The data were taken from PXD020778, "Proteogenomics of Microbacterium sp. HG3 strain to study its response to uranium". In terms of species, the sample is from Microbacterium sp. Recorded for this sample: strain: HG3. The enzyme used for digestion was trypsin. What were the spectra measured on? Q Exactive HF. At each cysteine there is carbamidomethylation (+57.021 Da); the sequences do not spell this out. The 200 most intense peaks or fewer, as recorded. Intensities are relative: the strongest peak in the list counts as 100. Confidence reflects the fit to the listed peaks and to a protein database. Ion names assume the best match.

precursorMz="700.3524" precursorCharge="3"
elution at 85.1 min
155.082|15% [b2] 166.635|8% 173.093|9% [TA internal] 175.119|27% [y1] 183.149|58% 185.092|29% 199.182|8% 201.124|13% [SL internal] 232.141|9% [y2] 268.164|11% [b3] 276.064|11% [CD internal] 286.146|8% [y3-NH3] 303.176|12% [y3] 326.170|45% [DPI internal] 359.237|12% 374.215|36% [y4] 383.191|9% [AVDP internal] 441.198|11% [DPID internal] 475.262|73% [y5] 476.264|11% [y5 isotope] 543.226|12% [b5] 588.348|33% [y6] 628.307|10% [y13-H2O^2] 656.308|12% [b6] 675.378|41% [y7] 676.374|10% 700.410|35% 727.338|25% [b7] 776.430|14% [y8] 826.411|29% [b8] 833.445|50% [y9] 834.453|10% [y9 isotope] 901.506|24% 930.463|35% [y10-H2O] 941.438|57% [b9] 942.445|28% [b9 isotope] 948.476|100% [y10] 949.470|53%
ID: GPLCDIAVDPIDGTSLTAAGR
Match probability: 99%
Mods: only the fixed ones
Calculated mass: 2098.0365 Da
Explained intensity: 76%
Cleavages seen: 17 of 20